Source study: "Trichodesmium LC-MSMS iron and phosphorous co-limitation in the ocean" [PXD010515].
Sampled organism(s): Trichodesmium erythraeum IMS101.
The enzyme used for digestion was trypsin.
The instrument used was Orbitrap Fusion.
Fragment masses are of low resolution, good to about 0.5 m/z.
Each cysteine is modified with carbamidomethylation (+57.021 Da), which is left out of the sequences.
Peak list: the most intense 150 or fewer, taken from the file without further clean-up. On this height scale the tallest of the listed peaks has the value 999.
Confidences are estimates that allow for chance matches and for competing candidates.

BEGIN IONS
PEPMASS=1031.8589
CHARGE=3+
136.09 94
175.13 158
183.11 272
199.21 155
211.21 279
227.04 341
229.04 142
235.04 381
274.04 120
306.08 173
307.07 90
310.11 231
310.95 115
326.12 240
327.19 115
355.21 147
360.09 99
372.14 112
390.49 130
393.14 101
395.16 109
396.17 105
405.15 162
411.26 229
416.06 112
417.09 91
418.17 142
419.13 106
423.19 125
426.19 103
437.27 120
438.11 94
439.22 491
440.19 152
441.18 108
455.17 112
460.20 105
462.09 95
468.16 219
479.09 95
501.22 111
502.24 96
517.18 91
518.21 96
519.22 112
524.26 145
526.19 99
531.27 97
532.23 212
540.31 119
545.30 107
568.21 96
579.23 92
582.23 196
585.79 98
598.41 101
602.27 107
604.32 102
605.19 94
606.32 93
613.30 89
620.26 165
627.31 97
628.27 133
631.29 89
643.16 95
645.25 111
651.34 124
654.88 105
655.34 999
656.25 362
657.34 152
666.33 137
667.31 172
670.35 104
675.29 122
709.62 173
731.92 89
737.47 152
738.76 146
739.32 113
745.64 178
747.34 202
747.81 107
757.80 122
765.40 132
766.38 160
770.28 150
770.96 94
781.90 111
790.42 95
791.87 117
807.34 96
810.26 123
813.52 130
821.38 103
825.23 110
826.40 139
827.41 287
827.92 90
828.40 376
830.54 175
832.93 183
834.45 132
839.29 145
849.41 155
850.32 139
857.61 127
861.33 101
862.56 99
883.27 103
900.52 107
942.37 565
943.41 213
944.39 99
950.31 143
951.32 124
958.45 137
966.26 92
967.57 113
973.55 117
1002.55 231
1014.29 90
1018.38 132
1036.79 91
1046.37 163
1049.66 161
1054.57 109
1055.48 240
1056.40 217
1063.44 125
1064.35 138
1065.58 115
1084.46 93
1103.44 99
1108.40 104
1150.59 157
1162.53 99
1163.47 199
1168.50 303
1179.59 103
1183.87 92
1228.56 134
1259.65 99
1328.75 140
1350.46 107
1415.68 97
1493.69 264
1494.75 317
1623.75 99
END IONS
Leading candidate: YAALCQEGGLVPIVEPEVLIDGN(deam)HTLER
Reliability: good
Competing matches: none close
Modifications: deamidation on N23; Protein: Probable fructose-bisphosphate aldolase class 1 (Tery_1687, Q114W6); Residues: 165-192; Organism: Trichodesmium erythraeum; Observed mass: 3092.555 Da
Fragment annotation:
655.34	y5
942.37	y8
235.04	b2
656.25	y5 M+1
1168.50	y10
827.41	y7
1493.69	y13
1055.48	y9
943.41	y8 M+1
306.08	b3
1046.37	b10-NH3
175.13	y1
849.41	b16++
770.28	y6
950.31	b9
1063.44	b10
501.22	y4-NH3
861.33	y15++
1259.65	b12
1162.53	b11
518.21	y4
579.23	b5